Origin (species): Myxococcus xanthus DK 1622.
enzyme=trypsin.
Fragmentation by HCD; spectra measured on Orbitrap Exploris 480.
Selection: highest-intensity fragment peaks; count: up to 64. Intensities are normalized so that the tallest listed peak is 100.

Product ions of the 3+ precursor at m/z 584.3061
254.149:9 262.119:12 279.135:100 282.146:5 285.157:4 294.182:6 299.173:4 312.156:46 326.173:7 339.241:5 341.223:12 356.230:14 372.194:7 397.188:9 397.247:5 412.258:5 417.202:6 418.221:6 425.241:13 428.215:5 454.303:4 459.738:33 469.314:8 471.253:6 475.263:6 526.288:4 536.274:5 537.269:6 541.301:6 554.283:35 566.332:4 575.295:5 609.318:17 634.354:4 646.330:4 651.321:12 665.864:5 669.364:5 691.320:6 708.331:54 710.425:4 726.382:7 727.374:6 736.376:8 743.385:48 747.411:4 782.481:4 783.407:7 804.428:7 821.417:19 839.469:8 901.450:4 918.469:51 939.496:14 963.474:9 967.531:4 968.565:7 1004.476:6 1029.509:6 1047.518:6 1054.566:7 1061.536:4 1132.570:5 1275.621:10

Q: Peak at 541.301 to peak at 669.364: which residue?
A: Measured gap 128.063 versus residue mass 128.059: a match to glutamine (Q).

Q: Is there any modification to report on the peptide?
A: No modification to report.

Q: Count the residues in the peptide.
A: The peptide is 15 residues long.

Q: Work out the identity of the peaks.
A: 279.135 = y2, 634.354 = y5, 341.223 = b3, 412.258 = b4, 541.301 = b5, 669.364 = b6, 726.382 = b7, 1004.476 = b9

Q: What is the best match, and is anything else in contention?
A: INLAEQGYDLNKIPY (0.99)

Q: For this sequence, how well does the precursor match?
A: Since the calculated m/z is 584.3052, the error works out to +1.6 ppm.

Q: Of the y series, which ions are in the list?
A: y2 and y5.